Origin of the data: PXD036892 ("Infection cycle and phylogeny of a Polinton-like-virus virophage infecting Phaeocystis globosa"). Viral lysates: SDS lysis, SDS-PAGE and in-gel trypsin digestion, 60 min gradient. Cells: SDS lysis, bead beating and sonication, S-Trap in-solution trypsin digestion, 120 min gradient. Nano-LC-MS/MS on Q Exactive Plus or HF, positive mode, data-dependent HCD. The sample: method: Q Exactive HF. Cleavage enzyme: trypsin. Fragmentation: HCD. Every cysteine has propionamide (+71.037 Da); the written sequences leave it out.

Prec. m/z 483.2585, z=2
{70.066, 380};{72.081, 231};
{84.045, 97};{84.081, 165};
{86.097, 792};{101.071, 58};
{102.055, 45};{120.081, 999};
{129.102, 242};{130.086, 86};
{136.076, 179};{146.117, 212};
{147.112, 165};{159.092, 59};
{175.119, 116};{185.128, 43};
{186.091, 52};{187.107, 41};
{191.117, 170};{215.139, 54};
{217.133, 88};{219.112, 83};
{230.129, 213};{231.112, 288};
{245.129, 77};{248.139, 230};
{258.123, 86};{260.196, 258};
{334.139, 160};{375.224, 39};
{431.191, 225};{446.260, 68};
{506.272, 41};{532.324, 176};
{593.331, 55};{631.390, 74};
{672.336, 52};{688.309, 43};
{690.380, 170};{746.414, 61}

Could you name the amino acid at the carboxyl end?
K, that is, lysine.

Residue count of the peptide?
Residues: 8.

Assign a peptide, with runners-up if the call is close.
* QFPFADLK, 0.99

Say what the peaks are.
- imm. P, 70.066
- imm. Q-NH3, 84.045
- imm. K-NH3, 84.081
- imm. L/I, 86.097
- a1, 101.071
- imm. F, 120.081
- y1-H2O, 129.102
- y1-NH3, 130.086
- y1, 147.112
- internal-FA-CO, 191.117
- internal-FP-CO, 217.133
- internal-FA, 219.112
- internal-FP, 245.129
- a2, 248.139
- b2-H2O, 258.123
- y2, 260.196
- internal-FAD, 334.139
- y3, 375.224
- internal-PFAD, 431.191
- y4, 446.260
- y5, 593.331
- b6-H2O, 688.309
- y6, 690.380